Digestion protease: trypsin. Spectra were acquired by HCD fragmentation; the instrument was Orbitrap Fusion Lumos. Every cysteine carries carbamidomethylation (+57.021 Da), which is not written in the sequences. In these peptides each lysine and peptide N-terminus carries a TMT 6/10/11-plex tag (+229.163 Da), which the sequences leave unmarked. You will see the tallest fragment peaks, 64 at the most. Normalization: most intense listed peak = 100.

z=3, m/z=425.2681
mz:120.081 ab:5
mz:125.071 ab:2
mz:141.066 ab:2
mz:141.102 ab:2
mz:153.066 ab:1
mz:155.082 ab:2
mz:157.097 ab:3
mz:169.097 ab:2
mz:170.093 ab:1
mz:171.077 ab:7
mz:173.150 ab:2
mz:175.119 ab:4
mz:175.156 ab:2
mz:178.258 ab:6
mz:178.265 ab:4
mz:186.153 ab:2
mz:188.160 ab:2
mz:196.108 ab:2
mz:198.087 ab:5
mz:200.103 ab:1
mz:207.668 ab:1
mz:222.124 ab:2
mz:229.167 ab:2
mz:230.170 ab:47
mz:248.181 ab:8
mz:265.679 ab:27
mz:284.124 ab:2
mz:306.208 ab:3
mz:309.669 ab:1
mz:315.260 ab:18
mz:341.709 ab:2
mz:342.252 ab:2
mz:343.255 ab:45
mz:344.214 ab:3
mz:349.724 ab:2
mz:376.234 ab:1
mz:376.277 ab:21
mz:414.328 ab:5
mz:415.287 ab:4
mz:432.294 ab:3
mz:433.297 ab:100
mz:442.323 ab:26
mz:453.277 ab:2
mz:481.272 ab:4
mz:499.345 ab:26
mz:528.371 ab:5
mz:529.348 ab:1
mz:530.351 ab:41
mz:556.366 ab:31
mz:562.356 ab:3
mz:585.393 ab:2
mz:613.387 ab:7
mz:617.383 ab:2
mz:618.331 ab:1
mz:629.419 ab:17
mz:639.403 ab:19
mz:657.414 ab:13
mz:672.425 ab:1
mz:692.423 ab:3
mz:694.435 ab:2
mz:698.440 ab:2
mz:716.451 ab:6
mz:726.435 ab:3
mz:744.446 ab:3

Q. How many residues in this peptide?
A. Length: 9 residues.

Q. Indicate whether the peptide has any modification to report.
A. No modification to report.

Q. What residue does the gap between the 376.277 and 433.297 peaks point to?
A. Peak-to-peak difference 57.020; matches glycine (G), residue mass 57.021.

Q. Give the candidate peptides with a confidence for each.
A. LVGGTSPGK
How sure: confident

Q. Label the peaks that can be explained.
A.
- 155.082: int(PG)
- 157.097: int(VG)
- 230.170: intact tag
- 265.679: y3 2+
- 315.260: a1
- 343.255: b1
- 376.277: y1
- 414.328: a2
- 415.287: y2-H2O
- 433.297: y2
- 442.323: b2
- 499.345: b3
- 528.371: a4
- 530.351: y3
- 556.366: b4
- 617.383: y4
- 629.419: a5
- 639.403: b5-H2O
- 657.414: b5
- 716.451: a6
- 726.435: b6-H2O
- 744.446: b6

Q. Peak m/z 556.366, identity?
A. m/z 556.366, ion b4, the first 4 residues (LVGG), charge 1+.

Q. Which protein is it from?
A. Succinate--CoA ligase [ADP/GDP-forming] subunit alpha, mitochondrial (Suclg1, A0A8C2LLF2), residues 82 to 90.

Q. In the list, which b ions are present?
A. b1, b2, b3, b4, b5 and b6.

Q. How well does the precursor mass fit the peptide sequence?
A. The theoretical m/z is 425.2675, which gives an error of +1.4 ppm.